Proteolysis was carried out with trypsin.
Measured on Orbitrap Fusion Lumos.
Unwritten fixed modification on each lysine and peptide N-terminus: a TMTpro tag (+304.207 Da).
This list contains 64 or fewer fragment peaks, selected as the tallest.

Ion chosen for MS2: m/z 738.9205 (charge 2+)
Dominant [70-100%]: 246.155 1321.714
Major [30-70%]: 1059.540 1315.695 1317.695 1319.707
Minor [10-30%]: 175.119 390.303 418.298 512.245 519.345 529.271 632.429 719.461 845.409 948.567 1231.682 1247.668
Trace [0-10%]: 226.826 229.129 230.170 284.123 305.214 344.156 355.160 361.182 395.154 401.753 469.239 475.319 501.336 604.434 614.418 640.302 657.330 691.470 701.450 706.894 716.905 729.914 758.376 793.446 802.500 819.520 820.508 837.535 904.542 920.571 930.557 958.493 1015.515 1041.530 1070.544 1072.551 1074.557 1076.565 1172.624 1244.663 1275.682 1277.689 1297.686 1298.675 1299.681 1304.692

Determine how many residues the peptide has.
Residue count: 11.

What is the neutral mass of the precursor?
Result 1475.826 Da; calc: (m/z − 1.00728) × 2.

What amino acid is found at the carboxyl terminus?
R, that is, arginine.

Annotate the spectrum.
- y1 +R, 175.119
- y2 +A, 246.155
- y3 +D, 361.182
- y5 +PA, 529.271
- y6 +Q, 657.330
- y7 +T, 758.376
- y8 +S, 845.409
- y9 +L, 958.493
- y10 +T, 1059.540
- b1 +I, 418.298
- b2 +T, 519.345
- b3 +L, 632.429
- b4 +S, 719.461
- b5 +T, 820.508
- b6 +Q, 948.567
- b9 +PAD, 1231.682
- y2-NH3, 229.129
- y3-NH3, 344.156
- y5-NH3, 512.245
- y6-NH3, 640.302
- y10-H2O, 1041.530
- b2-H2O, 501.336
- b3-H2O, 614.418
- b4-H2O, 701.450
- b5-H2O, 802.500
- b6-H2O, 930.557
- a1, 390.303
- a3, 604.434
- a4, 691.470
- a6, 920.571
- parent-H2O++, 729.914
- int(PAD), 284.123
- int(PADA), 355.160
- intact tag, 305.214

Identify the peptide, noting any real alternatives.
* ITLSTQPADAR (0.99)

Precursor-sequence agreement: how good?
Calculation gives m/z 738.9207, hence an error of -0.3 ppm.

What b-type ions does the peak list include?
b1, b2, b3, b4, b5, b6 and b9.

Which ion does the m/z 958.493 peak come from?
m/z 958.493 corresponds to y9, i.e. the last 9 residues (LSTQPADAR), charge 1+.

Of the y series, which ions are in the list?
y1, y2, y3, y5, y6, y7, y8, y9 and y10.